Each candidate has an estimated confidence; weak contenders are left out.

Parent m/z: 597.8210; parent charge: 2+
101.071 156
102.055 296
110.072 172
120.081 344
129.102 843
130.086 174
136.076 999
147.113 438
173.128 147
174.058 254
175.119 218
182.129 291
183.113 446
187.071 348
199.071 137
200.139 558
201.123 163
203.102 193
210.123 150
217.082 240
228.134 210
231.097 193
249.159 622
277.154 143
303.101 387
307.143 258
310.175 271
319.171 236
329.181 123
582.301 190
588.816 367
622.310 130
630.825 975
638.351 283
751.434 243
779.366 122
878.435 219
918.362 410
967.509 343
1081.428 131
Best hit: QVSELSQLYK
Estimated probability: 0.99
Mods: none
Chemical formula: C53H87N13O18
Bonds covered: 5 of 9
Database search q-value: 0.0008
Precursor neutral mass: 1193.627 Da
Order not shown by the fragments: Q1-V2, S3-E4, S6-L8
Ions assigned: Imm-Y 136.08, y1-H2O 129.10, a2 200.14, y1 147.11, precursor-H2O²⁺ 588.82, y8 967.51, Imm-E 102.06, y5 638.35, y2 310.18, y6 751.43, b2 228.13, y1-NH3 130.09, a1 101.07, b2-H2O 210.12, int LSQ 329.18

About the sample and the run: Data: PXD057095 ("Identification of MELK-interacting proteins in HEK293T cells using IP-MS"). Taxon: Homo sapiens. Experimental condition: strain: HEK293T; material: cell lysate; extract: anti-FLAG immunoprecipitate, 3×FLAG peptide eluate; time: 48 h after transfection. Enzyme used for proteolysis: trypsin. Spectra were recorded on Q Exactive HF using HCD fragmentation.